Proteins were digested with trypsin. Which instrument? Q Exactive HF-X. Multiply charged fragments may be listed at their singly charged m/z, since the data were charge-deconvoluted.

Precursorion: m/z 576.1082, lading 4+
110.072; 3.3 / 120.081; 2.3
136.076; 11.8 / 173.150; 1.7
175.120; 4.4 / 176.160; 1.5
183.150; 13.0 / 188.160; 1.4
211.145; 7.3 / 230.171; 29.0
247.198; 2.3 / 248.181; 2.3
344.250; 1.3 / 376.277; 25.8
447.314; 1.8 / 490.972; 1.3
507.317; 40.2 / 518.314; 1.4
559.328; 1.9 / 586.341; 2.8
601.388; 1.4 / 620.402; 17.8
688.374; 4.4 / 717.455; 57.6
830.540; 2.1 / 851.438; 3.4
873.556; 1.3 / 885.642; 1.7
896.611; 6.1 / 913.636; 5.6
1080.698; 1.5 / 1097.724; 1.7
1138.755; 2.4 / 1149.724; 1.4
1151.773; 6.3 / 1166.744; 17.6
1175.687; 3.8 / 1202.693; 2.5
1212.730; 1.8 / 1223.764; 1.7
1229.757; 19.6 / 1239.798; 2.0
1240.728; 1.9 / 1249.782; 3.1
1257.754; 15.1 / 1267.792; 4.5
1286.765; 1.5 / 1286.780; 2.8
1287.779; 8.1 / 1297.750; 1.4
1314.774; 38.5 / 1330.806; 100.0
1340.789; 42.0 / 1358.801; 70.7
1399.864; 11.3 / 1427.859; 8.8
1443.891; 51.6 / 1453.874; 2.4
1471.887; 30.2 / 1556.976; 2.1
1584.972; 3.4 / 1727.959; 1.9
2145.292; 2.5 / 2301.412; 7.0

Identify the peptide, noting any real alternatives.
(tmt)-RGLK(tmt)PSC(cam)TIIPLMK(tmt) [99%]

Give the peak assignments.
183.150 [IP-CO internal], 211.145 [IP internal], 230.171 [whole tag], 376.277 [y1], 507.317 [y2], 620.402 [y3], 717.455 [y4], 830.540 [y5], 885.642 [a4], 896.611 [b4-NH3], 913.636 [b4], 1080.698 [b6-NH3], 1097.724 [b6], 1229.757 [a7], 1240.728 [b7-NH3], 1257.754 [b7], 1330.806 [a8], 1340.789 [b8-H2O], 1358.801 [b8], 1443.891 [a9], 1453.874 [b9-H2O], 1471.887 [b9], 1556.976 [a10], 1584.972 [b10], 2301.412 [prec]

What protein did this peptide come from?
Fatty acid synthase (FASN, P49327), residues 773 to 786.